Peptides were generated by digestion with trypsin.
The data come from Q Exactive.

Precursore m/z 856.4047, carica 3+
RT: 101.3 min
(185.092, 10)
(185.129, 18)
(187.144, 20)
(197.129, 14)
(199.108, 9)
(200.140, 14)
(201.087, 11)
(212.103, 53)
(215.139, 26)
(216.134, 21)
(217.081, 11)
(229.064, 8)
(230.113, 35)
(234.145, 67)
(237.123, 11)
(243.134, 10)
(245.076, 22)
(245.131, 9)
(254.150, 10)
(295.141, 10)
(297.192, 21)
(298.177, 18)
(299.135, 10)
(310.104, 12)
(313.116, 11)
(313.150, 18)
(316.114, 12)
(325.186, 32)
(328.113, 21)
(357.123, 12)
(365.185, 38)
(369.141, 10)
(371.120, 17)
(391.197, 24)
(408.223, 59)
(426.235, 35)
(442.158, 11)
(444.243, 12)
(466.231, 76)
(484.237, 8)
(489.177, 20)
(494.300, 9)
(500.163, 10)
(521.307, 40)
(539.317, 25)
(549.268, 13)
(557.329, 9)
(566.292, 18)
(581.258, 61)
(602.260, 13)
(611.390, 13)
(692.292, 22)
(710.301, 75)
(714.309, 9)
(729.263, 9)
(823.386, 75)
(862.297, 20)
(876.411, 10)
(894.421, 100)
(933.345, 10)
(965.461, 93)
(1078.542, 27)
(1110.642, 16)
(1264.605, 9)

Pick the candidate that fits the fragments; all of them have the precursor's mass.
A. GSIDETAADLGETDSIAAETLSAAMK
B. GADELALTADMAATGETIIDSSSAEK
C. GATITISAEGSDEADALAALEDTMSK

C (GATITISAEGSDEADALAALEDTMSK). Count the b and y ions that match: 0 for A, 0 for B and 13 for C.

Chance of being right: 0.99
Identified fragments: 894.421 (y8); 965.461 (y9); 466.231 (y4); 710.301 (y6); 823.386 (y7); 234.145 (y2); 581.258 (y5); 212.103 (b3-H2O); 365.185 (y3); 230.113 (b3); 426.235 (b5-H2O); 325.186 (b4-H2O); 1078.542 (y10); 215.139 (TI internal); 539.317 (b6-H2O); 245.076 (DE internal); 692.292 (y6-H2O); 216.134 (y2-H2O); 187.144 (TI-CO internal); 566.292 (y11-H2O++); 185.129 (AL internal); 197.129 (TI-H2O internal); 444.243 (b5); 316.114 (DEA internal); 201.087 (AE internal); 217.081 (DT internal); 876.411 (y8-H2O); 243.134 (LE internal); 557.329 (b6); 1264.605 (y12)